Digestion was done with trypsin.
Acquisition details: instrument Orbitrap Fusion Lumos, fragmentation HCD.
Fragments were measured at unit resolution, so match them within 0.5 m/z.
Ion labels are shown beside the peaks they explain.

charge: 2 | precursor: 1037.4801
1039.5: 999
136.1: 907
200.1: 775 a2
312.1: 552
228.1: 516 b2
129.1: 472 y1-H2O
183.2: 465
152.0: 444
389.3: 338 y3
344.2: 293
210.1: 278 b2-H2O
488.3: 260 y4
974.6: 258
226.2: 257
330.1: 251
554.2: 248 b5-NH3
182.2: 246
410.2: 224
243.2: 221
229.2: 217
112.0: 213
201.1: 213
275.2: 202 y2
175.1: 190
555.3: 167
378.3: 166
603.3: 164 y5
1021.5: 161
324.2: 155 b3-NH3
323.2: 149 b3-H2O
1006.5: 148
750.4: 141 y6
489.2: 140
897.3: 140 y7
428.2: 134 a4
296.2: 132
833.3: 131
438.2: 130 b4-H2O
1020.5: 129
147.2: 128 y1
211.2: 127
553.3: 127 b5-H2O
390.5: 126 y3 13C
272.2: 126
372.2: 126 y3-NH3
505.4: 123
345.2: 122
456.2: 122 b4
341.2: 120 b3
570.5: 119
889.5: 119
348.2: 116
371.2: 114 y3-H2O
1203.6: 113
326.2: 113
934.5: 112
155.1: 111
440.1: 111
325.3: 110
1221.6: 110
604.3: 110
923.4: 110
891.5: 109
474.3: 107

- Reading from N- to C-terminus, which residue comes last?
  K = lysine.

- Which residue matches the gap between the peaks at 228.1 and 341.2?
  For a gap of 113.1, the match is leucine or isoleucine (L/I), with residue mass 113.1.

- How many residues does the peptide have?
  It contains 18 residues.

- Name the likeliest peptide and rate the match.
  QVIDDM(+15.99)ATDATM(+15.99)FDVNKK
Confidence: 99%
Not ruled out: -

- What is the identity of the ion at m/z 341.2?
  Peak at m/z 341.2, assigned b3: the first 3 residues (QVI), charge 1+.

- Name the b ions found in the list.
  b2, b3 and b4.

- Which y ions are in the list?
  y1, y2, y3, y4, y5, y6 and y7.

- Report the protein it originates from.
  Uncharacterized lipoprotein YdcL (ydcL, P64452), residues 205 to 222.